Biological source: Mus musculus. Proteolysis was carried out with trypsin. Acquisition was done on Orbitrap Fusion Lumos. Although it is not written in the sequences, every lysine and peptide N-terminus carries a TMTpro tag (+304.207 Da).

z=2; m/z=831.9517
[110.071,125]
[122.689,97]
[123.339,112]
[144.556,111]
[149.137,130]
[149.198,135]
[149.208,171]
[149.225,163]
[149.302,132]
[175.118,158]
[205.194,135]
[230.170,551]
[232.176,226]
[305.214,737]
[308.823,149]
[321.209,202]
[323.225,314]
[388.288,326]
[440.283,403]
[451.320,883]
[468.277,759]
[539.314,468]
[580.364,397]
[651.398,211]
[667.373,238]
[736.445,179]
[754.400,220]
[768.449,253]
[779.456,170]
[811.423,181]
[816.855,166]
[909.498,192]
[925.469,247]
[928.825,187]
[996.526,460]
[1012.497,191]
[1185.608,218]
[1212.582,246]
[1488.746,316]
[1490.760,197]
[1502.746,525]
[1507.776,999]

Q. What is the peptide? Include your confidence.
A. YAQSGNSAEK, probability 99%

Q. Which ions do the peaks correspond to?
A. 451.320 [y1], 468.277 [b1], 305.214 [intact tag], 539.314 [b2], 996.526 [y7], 440.283 [a1], 580.364 [y2], 925.469 [b6], 1212.582 [b9], 667.373 [b3], 754.400 [b4], 651.398 [y3], 909.498 [y6], 1012.497 [b7], 811.423 [b5]

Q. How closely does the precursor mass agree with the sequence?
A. The calculated m/z is 831.9508, so the error is +1.1 ppm.